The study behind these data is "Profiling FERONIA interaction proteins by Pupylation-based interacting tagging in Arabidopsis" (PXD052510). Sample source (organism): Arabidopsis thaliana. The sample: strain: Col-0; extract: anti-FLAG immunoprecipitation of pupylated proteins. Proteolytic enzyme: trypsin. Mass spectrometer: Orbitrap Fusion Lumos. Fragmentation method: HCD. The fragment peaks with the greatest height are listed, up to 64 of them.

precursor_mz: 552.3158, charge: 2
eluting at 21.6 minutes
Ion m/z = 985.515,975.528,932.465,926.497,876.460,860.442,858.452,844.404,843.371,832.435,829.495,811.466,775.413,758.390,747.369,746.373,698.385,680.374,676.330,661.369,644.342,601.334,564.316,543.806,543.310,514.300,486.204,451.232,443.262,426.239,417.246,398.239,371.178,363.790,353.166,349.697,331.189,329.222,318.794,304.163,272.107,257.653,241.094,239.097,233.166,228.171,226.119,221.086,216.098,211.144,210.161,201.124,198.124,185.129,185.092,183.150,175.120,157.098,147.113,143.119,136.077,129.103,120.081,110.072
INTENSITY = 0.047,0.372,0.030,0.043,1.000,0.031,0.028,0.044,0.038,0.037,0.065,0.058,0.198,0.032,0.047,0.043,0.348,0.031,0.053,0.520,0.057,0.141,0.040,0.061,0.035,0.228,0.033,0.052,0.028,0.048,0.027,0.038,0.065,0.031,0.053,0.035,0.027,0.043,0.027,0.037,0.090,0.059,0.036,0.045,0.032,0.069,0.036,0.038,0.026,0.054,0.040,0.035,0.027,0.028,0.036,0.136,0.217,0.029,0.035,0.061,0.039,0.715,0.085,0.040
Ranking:
1. KVTNPLFER [secure]
Molecular formula: C50H82N14O14 | Theoretical neutral mass: 1102.6135 Da | Precursor error: +3.2 ppm | Intensity explained: 50% | Cleavages seen: 8 of 8 | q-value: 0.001 | Termini: one end was not made by the enzyme
Peak identities: 175.120 (y1 +R); 304.163 (y2 +E); 451.232 (y3 +F); 564.316 (y4 +L); 661.369 (y5 +P); 331.189 (y5²⁺); 775.413 (y6 +N); 876.460 (y7 +T); 975.528 (y8 +V); 228.171 (b2 +KV); 329.222 (b3 +T); 443.262 (b4 +N); 644.342 (y5-NH3); 758.390 (y6-NH3); 858.452 (y7-H2O); 210.161 (b2-H2O); 211.144 (b2-NH3); 426.239 (b4-NH3); 543.310 (p-H2O²⁺); 543.806 (p-NH3²⁺); 201.124 (internal VT); 216.098 (internal TN); 120.081 (imm(F))